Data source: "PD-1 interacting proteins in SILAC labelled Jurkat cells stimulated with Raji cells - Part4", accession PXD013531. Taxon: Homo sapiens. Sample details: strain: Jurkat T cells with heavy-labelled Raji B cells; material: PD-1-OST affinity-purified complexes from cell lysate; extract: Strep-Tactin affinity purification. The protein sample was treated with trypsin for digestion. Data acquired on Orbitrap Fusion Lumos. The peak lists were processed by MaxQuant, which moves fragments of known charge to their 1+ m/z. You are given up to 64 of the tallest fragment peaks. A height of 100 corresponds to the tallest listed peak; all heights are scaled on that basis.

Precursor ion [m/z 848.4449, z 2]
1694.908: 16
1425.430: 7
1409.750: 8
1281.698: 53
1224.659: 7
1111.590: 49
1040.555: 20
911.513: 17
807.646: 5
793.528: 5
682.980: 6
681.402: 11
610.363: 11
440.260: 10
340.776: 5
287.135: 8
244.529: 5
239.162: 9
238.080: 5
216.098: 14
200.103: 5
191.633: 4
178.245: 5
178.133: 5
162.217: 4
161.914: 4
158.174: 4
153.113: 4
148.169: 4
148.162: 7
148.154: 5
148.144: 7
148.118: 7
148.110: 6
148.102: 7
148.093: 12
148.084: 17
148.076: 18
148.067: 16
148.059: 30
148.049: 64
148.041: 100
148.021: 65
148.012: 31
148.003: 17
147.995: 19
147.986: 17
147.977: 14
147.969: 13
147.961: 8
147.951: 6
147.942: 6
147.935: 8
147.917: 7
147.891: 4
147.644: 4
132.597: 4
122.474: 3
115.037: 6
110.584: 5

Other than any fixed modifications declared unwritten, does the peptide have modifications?
Yes. On the peptide: a heavy SILAC label on K18.

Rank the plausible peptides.
SGAAQGLAEVMAGLGVEK(+8.01) [99%]

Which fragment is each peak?
- y4, 440.260
- y6 +GL, 610.363
- y7 +A, 681.402
- y9 +VM, 911.513
- y10 +E, 1040.555
- y11 +A, 1111.590
- y13 +GL, 1281.698
- y14 +Q, 1409.750
- b3 +SGA, 216.098
- b4 +A, 287.135
- GAA internal, 200.103

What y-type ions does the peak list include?
y4, y6, y7, y9, y10, y11, y13 and y14.

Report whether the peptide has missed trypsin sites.
Zero.

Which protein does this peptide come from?
Stalled ribosome sensor GCN1 (GCN1, Q92616), residues 1714 to 1731.